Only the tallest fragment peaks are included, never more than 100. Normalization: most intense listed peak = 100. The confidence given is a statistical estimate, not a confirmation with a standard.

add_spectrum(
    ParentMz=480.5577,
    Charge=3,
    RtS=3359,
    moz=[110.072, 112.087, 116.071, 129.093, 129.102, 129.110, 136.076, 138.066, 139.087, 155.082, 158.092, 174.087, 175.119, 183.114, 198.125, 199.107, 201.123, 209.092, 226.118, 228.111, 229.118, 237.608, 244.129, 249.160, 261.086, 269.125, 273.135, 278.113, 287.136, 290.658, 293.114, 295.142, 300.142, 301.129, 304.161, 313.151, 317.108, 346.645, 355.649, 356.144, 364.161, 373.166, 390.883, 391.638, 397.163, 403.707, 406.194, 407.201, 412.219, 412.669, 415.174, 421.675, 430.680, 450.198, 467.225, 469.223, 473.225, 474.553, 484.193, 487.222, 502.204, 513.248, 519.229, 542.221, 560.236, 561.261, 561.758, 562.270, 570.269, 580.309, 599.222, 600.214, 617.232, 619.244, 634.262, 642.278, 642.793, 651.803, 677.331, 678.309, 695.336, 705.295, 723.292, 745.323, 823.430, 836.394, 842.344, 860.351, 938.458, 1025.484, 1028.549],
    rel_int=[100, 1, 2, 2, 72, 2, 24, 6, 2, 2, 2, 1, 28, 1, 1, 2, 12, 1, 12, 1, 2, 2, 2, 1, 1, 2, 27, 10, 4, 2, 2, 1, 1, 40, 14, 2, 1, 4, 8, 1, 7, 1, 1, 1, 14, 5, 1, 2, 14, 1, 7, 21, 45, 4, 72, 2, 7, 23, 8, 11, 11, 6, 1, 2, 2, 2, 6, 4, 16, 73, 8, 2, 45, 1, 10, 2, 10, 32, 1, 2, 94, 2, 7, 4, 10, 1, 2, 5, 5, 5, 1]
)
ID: HYNSDKDLYER, 99%
Modified residues: none
Formula: C62H90N18O22
Monoisotopic mass: 1438.6477 Da
Share of listed intensity explained: 83%
Bond coverage: 10 of 10
Precursor neutral mass: 1438.651 Da
Residues the ladder does not order: none
Ions assigned:
imm(H)	110.072
imm(R-NH3)	112.087
imm(Y)	136.076
y1-NH3	158.092
y1	175.119
internal-DL-CO	201.123
internal-DL	229.118
internal-DK	244.129
a2	273.135
internal-YN	278.113
y2-NH3	287.136
y4^2	290.658
internal-YE	293.114
b2	301.129
y2	304.161
internal-NSD	317.108
b6-H2O^2	364.161
b6^2	373.166
b3-H2O	397.163
y6-NH3^2	403.707
internal-LYE	406.194
y6^2	412.219
b3	415.174
b7-H2O^2	421.675
b7^2	430.680
y3-NH3	450.198
y3	467.225
precursor-H2O^3	474.553
b4-H2O	484.193
b8^2	487.222
b4	502.204
y8^2	513.248
b9-NH3^2	560.236
y9-H2O^2	561.261
y9-NH3^2	561.758
y9^2	570.269
y4	580.309
b5-H2O	599.222
b5	617.232
y10-H2O^2	642.793
y10^2	651.803
y5-H2O	677.331
y5-NH3	678.309
y5	695.336
b6	745.323
y6	823.430
b7-H2O	842.344
b7	860.351
y7	938.458
y8	1025.484

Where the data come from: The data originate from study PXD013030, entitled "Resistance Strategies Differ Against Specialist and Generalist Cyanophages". Experimental condition: organism: Synechococcus; treatment: cyanophage infection. Cleavage enzyme: trypsin. Which instrument and fragmentation? Q Exactive and HCD.